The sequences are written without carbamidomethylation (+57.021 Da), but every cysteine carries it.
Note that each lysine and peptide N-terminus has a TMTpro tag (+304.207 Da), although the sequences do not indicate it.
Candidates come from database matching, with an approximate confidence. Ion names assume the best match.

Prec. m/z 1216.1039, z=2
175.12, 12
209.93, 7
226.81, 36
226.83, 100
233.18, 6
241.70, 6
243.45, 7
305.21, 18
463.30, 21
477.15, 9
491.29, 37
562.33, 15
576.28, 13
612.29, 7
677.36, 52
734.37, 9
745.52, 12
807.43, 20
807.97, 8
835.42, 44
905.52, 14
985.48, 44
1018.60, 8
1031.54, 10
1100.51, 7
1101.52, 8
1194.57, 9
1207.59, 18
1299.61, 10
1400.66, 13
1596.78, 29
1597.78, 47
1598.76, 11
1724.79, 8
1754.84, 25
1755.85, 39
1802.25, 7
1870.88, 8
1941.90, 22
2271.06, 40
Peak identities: y1 = 175.12, y4 = 576.28, y7 = 985.48, y8 = 1100.51, y10 = 1299.61, y11 = 1400.66, y13 = 1596.78, y15 = 1754.84, b1 = 491.29, b2 = 562.33, b3 = 677.36, b4 = 734.37, b5 = 835.42, b7 = 1031.54, a1 = 463.30, a5 = 807.43, precursor-NH3++ = 1207.59, internal PVTAQD = 612.29, cleaved tag = 305.21, y8 M+1 = 1101.52, y13 M+1 = 1597.78, y15 M+1 = 1755.85
Ranking: {"WADGTPVTAQDFVYSWQR": "very strong, 99%"}
Formula: C106[13C]7H160N26[15N]2O32; Observed mass: 2430.193 Da

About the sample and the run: Proteins were subjected to digestion with trypsin. Tandem mass spectra were obtained on Orbitrap Fusion Lumos.